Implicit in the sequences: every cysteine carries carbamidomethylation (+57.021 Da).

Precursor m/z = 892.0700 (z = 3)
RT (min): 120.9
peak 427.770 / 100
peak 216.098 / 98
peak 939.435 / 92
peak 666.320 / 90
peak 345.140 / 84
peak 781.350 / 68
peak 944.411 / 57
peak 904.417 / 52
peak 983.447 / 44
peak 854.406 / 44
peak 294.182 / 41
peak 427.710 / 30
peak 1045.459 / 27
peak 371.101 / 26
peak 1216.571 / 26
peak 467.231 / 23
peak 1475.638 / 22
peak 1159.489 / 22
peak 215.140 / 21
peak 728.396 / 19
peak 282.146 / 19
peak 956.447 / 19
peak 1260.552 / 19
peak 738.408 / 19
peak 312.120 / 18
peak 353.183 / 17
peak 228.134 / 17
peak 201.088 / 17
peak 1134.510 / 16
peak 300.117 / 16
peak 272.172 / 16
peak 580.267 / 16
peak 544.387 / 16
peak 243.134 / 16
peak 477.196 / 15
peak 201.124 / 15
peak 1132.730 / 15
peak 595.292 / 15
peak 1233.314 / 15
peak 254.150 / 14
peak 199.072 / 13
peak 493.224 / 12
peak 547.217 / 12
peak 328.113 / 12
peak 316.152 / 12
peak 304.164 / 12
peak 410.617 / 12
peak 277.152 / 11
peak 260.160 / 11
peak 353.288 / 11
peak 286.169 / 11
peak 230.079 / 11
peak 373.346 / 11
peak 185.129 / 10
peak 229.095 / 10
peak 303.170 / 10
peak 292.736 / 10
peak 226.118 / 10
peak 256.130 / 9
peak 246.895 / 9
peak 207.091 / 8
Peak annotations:
- 304.16: y2 +ER
- 467.23: y3 +Y
- 595.29: y4 +Q
- 666.32: y5 +A
- 781.35: y6 +D
- 944.41: y7 +Y
- 1045.46: y8 +T
- 1159.49: y9 +N
- 1260.55: y10 +T
- 1475.64: y12 +SQ
- 216.10: b2 +SQ
- 345.14: b3 +E
- 199.07: b2-NH3
- 328.11: b3-NH3
- 226.12: internal-GPA
- 228.13: internal-GGI
- 230.08: internal-N[Deamidated]GG
- 256.13: internal-PAS
Shortlist: {"SQELSGPASN[Deamidated]GGISQTNTYDAQYER": "55%", "SQELSGPASNGGISQTNTYDAQYER with an M+1 precursor": "45%"}
Organism: Homo sapiens
Measured neutral mass: 2673.188 Da

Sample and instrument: The biological material was derived from Homo sapiens. Sample details: material: eutopic endometrial stromal cells; method: SILAC spike-in standard, Q Exactive LC-MS/MS. Digestion protease: trypsin. Fragmentation technique: HCD.